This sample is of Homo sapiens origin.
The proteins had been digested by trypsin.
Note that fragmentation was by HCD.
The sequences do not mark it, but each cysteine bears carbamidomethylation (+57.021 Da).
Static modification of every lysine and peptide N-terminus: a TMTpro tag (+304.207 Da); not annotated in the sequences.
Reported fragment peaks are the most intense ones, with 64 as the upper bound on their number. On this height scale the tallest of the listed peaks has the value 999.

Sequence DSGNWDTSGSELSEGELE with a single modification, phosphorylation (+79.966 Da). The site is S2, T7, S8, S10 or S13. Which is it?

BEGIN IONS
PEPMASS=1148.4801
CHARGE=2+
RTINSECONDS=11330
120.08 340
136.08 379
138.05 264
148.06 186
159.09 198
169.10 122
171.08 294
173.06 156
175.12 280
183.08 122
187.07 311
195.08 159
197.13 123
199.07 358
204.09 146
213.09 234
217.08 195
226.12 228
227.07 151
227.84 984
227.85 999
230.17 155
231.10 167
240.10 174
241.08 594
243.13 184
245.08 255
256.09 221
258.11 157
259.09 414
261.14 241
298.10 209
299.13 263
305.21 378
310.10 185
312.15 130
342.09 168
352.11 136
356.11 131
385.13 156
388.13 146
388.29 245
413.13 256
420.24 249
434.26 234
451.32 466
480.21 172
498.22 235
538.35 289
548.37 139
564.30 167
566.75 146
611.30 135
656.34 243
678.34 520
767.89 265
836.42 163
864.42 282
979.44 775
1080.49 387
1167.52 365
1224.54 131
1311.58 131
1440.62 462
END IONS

b10 at 1311.58 and b11 at 1440.62 can be explained by S13 but not by S10. There is a fit between b8 at 1167.52, b9 at 1224.54 and b11 at 1440.62 and S13, and none between b8 at 1167.52, b9 at 1224.54 and b11 at 1440.62 and S8. Looking at b7 at 1080.49, b8 at 1167.52 and b11 at 1440.62, the match is with S13, not with T7. With the modification at S13, the peptide reads DSGNWDTSGSELS[Phospho]EGELE.

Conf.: firm
Annotation: y1 (148.06), immonium W (159.09), y2-H2O (243.13), y2 (261.14), whole tag (305.21), b1 (420.24), b3 (564.30), b4 (678.34), a5 (836.42), b5 (864.42), b6 (979.44), b7 (1080.49), b8 (1167.52), b9 (1224.54), b10 (1311.58), b11 (1440.62)